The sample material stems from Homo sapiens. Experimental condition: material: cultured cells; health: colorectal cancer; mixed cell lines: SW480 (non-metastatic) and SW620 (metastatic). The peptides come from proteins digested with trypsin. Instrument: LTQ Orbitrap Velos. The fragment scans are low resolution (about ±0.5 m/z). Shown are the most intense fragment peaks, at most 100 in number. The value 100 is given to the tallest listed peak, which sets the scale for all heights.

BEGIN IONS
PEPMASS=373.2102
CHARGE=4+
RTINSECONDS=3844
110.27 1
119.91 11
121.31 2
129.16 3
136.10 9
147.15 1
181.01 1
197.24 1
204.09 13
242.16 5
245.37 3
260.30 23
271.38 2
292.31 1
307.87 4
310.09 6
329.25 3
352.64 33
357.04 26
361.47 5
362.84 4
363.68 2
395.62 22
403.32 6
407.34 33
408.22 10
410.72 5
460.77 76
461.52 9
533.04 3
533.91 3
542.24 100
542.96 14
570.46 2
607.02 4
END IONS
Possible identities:
* KYRPLFDYFLK [very high, 98%]
Modifications: none | Formula: C75H108N16O16 | Precursor mass error: -0.8 ppm | Protein: Isoleucine--tRNA ligase, cytoplasmic (IARS1, P41252) | Residues: 288-298 | Observed mass: 1488.812 Da
Annotation: 119.91 [imm F] | 129.16 [y1-H2O] | 136.10 [imm Y] | 147.15 [y1] | 204.09 [y3++] | 242.16 [y2-H2O] | 260.30 [y2] | 403.32 [b6++] | 407.34 [y3] | 408.22 [y3 isotope] | 460.77 [b7++] | 542.24 [b8++] | 570.46 [y4]